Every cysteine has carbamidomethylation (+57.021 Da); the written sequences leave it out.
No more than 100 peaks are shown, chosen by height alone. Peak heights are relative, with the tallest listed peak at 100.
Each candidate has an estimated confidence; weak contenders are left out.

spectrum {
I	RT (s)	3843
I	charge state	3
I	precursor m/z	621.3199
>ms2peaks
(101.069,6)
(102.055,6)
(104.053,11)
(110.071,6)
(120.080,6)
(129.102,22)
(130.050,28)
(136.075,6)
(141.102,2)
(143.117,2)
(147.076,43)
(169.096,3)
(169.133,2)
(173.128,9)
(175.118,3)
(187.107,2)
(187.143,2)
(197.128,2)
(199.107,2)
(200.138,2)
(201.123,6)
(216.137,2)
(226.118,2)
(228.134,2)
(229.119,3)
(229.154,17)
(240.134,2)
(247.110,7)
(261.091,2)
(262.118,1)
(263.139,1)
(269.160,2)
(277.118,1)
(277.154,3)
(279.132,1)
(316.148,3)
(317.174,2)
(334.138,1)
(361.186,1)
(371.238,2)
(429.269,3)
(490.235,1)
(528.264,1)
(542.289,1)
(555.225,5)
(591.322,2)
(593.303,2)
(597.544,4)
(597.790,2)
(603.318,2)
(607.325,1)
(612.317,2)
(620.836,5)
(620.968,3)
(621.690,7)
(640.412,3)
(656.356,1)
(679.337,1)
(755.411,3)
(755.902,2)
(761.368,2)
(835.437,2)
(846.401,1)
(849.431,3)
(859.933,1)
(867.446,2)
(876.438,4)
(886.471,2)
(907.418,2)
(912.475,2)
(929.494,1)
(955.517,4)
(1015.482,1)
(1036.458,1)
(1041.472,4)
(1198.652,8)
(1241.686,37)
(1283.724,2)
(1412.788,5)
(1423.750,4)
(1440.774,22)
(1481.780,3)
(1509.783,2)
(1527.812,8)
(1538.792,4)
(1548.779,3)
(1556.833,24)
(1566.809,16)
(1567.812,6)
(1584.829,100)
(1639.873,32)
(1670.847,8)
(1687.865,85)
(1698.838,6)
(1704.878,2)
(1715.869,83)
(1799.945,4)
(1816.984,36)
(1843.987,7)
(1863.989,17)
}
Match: RKLLEGEESRLESGMQ (0.98)
Precursor error: +0.8 ppm
Bonds covered: 7 of 15
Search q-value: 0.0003
Protein: Keratin, type II cytoskeletal 8 (Krt8, P11679)
Residues: 398-413
Peak labels:
y1: 147.076
b5: 640.412
b8: 955.517
b10: 1198.652
b12: 1440.774
b13: 1527.812
b14: 1584.829
b15: 1715.869
y1-NH3: 130.050
y2-NH3: 261.091
b10-NH3++: 591.322
b12-NH3: 1423.750
b13-NH3++: 755.902
b14-H2O: 1566.809
b15-NH3: 1698.838
b15-H2O++: 849.431
a12: 1412.788
a14: 1556.833
a15: 1687.865
imm. E: 102.055
imm. M: 104.053
b14-H2O isotope: 1567.812

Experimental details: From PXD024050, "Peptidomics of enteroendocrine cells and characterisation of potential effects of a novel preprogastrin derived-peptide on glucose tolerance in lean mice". The sample analysed here came from Mus musculus. Proteolytic digestion was not part of the sample preparation. What were the spectra measured on? Q Exactive.